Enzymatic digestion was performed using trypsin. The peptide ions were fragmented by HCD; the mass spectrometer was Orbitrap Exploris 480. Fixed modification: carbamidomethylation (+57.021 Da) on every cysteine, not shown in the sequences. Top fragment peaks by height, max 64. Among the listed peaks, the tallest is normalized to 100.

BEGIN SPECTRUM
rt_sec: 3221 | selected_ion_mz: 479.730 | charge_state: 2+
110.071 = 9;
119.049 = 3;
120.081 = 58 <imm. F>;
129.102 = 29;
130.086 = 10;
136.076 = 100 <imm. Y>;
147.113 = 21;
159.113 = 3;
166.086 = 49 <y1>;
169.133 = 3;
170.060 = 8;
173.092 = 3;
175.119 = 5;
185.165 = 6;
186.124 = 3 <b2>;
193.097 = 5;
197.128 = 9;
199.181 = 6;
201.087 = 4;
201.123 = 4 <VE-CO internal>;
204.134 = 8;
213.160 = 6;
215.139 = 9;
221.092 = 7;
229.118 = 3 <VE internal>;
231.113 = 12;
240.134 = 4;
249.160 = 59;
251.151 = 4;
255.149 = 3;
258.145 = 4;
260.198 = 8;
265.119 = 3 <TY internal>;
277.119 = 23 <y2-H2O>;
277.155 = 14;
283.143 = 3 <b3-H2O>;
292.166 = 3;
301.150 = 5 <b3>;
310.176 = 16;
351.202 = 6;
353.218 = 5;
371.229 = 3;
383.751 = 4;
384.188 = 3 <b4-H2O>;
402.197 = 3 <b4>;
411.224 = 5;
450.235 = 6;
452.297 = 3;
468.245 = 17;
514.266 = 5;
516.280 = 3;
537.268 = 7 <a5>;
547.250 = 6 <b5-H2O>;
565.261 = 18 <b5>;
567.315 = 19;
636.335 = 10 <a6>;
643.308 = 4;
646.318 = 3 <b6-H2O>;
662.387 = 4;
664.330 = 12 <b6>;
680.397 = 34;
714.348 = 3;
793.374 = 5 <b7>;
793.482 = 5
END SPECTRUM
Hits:
#1 KGDTYVEF (99%)
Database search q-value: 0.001; Neutral mass: 957.445 Da; Order taken from the database: K1-G2